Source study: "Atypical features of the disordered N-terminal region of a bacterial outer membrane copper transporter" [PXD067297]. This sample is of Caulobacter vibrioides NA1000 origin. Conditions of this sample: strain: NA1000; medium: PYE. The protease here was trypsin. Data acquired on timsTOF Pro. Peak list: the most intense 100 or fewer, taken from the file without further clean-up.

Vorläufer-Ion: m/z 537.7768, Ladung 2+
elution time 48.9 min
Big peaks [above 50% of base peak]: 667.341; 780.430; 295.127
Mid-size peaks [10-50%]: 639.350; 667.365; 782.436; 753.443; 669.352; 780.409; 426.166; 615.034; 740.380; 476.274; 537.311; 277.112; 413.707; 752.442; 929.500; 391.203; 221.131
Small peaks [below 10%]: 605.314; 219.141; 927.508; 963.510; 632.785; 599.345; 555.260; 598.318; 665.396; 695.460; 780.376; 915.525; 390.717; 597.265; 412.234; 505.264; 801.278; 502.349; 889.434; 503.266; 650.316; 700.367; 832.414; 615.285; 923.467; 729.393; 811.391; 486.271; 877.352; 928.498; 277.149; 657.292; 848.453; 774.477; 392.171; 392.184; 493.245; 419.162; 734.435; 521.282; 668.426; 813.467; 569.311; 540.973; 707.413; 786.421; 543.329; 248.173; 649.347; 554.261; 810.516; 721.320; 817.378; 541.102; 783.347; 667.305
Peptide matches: {"KFDYILFE": "good, 90%"}
Elemental formula: C54H75N9O14 | Matched intensity: 39% | Backbone bonds with an ion: 5 of 7 | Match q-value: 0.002 | Protein match: Glycosyltransferase (CCNA_00466, A0A0H3C5G9) | Species: Caulobacter vibrioides
Marked peaks:
a2 248.17
y2 295.13
b6 2+ 390.72
b3 391.20
int DYI 392.18
int FDY 426.17
int DYIL 505.26
int YILF 537.31
b4 554.26
a5 639.35
b5-H2O 649.35
b5-NH3 650.32
b5 667.34
b6 780.43
b7 927.51